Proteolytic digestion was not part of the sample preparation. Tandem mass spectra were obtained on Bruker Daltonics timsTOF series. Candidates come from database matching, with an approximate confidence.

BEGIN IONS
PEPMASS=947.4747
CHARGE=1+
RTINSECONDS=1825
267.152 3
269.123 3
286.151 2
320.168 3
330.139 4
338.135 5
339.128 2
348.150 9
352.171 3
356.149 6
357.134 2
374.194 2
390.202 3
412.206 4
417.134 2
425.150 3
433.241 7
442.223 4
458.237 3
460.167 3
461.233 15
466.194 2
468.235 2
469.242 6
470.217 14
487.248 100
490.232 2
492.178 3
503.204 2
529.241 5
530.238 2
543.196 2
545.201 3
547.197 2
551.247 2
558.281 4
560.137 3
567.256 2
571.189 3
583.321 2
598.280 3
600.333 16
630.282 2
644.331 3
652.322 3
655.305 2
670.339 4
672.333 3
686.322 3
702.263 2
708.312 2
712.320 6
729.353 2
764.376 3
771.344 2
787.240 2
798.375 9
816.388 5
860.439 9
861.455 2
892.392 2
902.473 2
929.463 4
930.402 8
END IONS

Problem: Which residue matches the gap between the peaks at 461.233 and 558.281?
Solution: Difference 97.048, in line with proline (P) (residue mass 97.053).

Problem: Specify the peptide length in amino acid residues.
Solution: The peptide is 9 residues long.

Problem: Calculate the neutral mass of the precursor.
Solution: The expression (m/z − 1.00728) × 1 evaluates to 946.467 Da.

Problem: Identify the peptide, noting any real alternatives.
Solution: SPYLPNGSL
Confidence: firm

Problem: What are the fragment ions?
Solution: 269.12 = int. PNG, 320.17 = a3, 348.15 = b3, 356.15 = int. PNGS, 390.20 = y4, 433.24 = a4, 461.23 = b4, 469.24 = y5-H2O, 470.22 = y5-NH3, 487.25 = y5, 558.28 = b5, 583.32 = y6-NH3, 600.33 = y6, 644.33 = a6, 655.31 = b6-NH3, 672.33 = b6, 712.32 = b7-NH3, 729.35 = b7, 798.38 = b8-H2O, 816.39 = b8, 860.44 = y8, 861.46 = y8 iso1, 929.46 = parent-H2O

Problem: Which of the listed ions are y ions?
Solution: y4, y5, y6 and y8.

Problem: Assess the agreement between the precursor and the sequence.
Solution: The deviation from the calculated m/z of 947.4833 is -9.0 ppm.

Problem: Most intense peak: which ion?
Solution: At m/z 487.248: y5, corresponding to the last 5 residues (PNGSL), charge 1+.